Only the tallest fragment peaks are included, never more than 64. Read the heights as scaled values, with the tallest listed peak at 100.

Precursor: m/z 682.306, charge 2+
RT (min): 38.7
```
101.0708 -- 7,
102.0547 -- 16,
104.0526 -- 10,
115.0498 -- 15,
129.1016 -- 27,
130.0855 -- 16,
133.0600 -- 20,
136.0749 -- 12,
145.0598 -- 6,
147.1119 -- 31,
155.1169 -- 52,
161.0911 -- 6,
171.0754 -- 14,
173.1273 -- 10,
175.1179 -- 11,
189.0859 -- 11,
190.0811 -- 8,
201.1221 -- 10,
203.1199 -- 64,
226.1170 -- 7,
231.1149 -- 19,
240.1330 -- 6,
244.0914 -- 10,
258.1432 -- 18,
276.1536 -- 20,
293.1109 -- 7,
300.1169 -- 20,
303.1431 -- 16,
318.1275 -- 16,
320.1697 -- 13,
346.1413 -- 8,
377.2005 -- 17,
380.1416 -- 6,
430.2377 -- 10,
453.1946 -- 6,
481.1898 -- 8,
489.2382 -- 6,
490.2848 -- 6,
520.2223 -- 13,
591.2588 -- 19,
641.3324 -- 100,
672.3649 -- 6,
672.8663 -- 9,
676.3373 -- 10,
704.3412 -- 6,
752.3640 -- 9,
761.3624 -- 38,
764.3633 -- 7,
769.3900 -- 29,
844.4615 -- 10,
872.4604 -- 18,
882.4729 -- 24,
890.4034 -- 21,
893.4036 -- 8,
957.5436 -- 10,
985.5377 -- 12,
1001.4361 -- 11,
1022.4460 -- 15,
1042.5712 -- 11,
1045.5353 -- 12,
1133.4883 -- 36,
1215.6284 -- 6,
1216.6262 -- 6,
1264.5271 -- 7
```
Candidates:
1. VMDQEGLADEEK, 99%
Modified residues: none | Molecular formula: C55H90N14O24S | Monoisotopic mass: 1362.5973 Da | Intensity explained: 38% | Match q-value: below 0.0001 | Observed mass: 1362.597 Da | Order not shown by the fragments: D9-E10
Fragment matches:
ion	m/z
imm Q	101.07
imm E	102.05
imm M	104.05
y1-H2O	129.10
y1-NH3	130.09
y1	147.11
a2	203.12
b2	231.11
y2-H2O	258.14
y2	276.15
b3	346.14
y4	520.22
y5	591.26
y6	704.34
y7	761.36
y8	890.40
y9-NH3	1001.44
y10	1133.49
y11	1264.53

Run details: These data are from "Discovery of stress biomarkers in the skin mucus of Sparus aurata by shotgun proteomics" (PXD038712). Sampled organism(s): Sparus aurata. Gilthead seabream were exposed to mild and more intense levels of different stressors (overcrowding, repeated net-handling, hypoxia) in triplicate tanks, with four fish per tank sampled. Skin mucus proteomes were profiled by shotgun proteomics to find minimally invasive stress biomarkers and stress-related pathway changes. Recorded for this sample: material: skin mucus; treatment: repeated net-handling. Enzyme used for proteolysis: trypsin. Note that the instrument was Q Exactive.